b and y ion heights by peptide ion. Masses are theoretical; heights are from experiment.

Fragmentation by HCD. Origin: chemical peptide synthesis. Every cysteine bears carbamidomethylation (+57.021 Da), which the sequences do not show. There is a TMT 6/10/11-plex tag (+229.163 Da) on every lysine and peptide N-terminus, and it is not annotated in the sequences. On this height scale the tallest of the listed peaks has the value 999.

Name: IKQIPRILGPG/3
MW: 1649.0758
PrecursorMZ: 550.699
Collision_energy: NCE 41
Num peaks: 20
173.092 984 y2
230.114 485 y3
343.198 29 y4
343.254 235 b1
350.760 264 b2^2
414.789 896 b3^2
471.331 999 b4^2
519.857 118 b5^2
597.908 147 b6^2
612.383 44 y6
654.422 397 y10^2
700.512 44 b2
709.436 749 y7
739.503 118 b9^2
822.520 147 y8
828.571 132 b3
941.655 118 b4
950.578 191 y9
1038.708 15 b5
1307.836 15 y10

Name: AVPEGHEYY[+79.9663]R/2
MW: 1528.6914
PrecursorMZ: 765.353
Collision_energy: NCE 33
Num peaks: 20
175.119 160 y1
301.207 689 b1
400.276 999 b2
410.729 30 b6^2
418.149 30 y2
475.251 60 b7^2
556.782 20 b8^2
565.719 30 y8^2
581.212 100 y3
626.371 110 b4
678.297 20 b9^2
683.393 40 b5
710.255 20 y4
820.451 30 b6
847.313 20 y5
904.335 70 y6
949.494 30 b7
1130.430 130 y8
1229.499 10 y9
1355.587 20 b9

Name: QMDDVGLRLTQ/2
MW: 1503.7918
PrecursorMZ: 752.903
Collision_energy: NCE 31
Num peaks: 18
147.076 150 y1
248.124 150 y2
358.229 325 b1
489.269 125 b2
517.309 50 y4
572.803 375 b8^2
604.296 575 b3
629.345 75 b9^2
679.869 300 b10^2
687.415 75 y6
719.323 999 b4
786.483 874 y7
818.392 175 b5
875.413 175 b6
901.510 549 y8
988.497 75 b7
1016.537 125 y9
1147.578 200 y10